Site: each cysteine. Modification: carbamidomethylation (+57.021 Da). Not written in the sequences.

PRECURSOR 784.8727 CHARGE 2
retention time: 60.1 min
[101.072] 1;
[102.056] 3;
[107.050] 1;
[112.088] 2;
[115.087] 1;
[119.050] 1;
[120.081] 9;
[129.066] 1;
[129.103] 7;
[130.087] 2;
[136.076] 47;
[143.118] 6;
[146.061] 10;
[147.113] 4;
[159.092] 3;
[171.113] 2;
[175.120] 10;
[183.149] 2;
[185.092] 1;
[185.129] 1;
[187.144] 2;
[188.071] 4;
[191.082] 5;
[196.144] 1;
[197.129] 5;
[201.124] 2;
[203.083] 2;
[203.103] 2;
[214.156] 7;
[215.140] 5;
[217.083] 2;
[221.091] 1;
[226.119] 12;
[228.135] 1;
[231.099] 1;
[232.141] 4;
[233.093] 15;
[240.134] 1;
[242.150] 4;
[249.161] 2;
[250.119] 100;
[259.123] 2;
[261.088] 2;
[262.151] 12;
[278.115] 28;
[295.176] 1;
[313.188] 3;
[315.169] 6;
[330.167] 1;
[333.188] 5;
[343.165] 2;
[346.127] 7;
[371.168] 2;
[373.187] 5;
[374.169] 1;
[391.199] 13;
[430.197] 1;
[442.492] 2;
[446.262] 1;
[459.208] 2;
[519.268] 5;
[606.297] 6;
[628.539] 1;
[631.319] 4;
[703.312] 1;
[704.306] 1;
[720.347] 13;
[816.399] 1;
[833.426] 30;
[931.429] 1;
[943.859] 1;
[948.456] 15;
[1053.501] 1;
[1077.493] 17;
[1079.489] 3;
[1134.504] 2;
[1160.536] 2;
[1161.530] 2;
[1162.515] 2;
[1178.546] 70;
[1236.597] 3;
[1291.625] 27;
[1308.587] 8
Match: NYITEDLNSWTGR (prob. 99%)
Calculated monoisotopic mass: 1567.7267 Da
Precursor error: +2.7 ppm
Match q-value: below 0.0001
Source protein: Formimidoylglutamase (hutG, A0AAE6M9M9)
Location: 4-16
Residues whose order the peaks leave open: N1-Y2
Identified fragments:
y1+	175.120
y2+	232.141
y3+	333.188
y4+	519.268
y5+	606.297
y6+	720.347
y7+	833.426
y8+	948.456
y9+	1077.493
y10+	1178.546
y11+	1291.625
b2+	278.115
b3+	391.199
y6-NH3+	703.312
y7-NH3+	816.399
y8-NH3+	931.429
y10-H2O+	1160.536
y10-NH3+	1161.530
b2-NH3+	261.088
b3-H2O+	373.187
b3-NH3+	374.169
a2+	250.119
internal-IT-CO	187.144
internal-IT-H2O	197.129
internal-TE-CO	203.103
internal-IT	215.140
internal-LN	228.135
internal-TE	231.099
internal-LNS	315.169
internal-DLN	343.165
internal-TED	346.127
internal-DLNS	430.197
internal-ITED	459.208
imm. E	102.056
imm. R-NH3	112.088
imm. Y	136.076
imm. W	159.092

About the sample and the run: Recorded for this sample: material: cell pellet. Digestion of the proteins employed trypsin. Data were collected on Q Exactive.